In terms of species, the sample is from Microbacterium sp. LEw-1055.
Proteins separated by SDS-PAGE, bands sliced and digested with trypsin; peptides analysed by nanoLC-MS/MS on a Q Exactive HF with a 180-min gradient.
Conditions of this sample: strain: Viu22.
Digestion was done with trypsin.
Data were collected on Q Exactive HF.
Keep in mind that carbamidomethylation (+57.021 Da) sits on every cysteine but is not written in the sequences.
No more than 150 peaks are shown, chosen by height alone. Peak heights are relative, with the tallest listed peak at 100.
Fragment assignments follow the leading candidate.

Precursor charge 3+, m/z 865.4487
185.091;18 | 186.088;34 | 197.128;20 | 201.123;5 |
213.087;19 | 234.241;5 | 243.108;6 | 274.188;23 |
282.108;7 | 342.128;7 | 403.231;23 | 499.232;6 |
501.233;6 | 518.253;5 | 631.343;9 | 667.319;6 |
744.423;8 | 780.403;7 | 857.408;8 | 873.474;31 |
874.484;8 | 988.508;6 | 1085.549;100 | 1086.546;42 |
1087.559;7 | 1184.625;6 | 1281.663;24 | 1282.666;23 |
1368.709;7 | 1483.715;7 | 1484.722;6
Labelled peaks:
274.19 y2 +VR
403.23 y3 +E
518.25 y4 +D
631.34 y5 +L
744.42 y6 +L
873.47 y7 +E
988.51 y8 +D
1085.55 y9 +P
1184.63 y10 +V
1281.66 y11 +P
1368.71 y12 +S
1483.72 y13 +D
186.09 b2 +NA
243.11 b3 +G
499.23 b6 +GQA
501.23 y4-NH3
780.40 b9-H2O
185.09 SP internal
197.13 PV internal
201.12 LS internal
213.09 PD internal
342.13 PDE internal
874.48 y7 iso1
1086.55 y9 iso1
1087.56 y9 iso2
1282.67 y11 iso1
1484.72 y13 iso1
Possible peptides:
1. NAGGQALSVLTVDSPVPDELLDEVR	99%
Elemental formula: C111H184N30O41
Calculated mass: 2593.3235 Da
Precursor mass error: +0.3 ppm
Intensity explained: 95%
Backbone bonds with an ion: 15 of 24
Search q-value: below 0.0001